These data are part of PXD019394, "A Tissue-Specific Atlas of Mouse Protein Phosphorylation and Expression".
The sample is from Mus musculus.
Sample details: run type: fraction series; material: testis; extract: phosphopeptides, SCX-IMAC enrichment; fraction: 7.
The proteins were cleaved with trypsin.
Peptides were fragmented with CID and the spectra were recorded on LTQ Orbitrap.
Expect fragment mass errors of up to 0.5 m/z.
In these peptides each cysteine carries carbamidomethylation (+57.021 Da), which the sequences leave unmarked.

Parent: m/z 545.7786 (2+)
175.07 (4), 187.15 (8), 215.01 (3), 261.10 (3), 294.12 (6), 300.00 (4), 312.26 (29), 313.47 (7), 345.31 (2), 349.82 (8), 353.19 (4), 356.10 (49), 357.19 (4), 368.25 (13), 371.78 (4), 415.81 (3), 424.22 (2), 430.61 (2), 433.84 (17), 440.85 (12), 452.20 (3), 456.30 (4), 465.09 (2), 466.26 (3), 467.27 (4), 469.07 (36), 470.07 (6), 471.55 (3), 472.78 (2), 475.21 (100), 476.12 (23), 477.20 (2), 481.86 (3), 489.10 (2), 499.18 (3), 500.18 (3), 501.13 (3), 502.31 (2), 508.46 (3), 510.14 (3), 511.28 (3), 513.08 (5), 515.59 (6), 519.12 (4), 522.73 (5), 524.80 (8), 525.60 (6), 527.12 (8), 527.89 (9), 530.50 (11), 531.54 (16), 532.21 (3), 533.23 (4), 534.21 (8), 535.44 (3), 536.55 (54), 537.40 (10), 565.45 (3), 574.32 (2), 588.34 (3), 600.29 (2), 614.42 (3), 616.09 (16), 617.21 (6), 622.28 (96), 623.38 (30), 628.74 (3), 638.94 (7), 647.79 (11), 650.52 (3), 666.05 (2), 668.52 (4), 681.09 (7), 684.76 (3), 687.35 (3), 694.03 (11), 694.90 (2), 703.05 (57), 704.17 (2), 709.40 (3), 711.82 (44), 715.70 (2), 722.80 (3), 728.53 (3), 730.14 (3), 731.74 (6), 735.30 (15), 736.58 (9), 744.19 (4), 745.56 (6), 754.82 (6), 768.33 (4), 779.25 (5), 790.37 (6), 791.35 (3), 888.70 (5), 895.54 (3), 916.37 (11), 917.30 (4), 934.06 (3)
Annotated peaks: y1 (175.07); y2 (312.26); y3 (475.21); y4 (622.28); y5 (735.30); y5++ (368.25); y6++ (433.84); b3 (356.10); b4 (469.07); b6 (779.25); b7 (916.37); y2-H2O (294.12); b4-NH3 (452.20); parent-H2O++ (536.55); b3 iso1 (357.19); b4 iso1 (470.07); y3 iso1 (476.12); y4 iso1 (623.38); b7 iso1 (917.30)
Proposed sequence: [-17.0265]-QLMLFYHR
Chance of being right: 99%
Monoisotopic mass: 1089.5430 Da | Precursor mass error: -0.3 ppm | Explained intensity: 51% | Backbone bonds with an ion: 6 of 7 | Source protein: Cilia- and flagella-associated protein 298 (Cfap298, Q8BL95) | Order not shown by the fragments: Q1-L2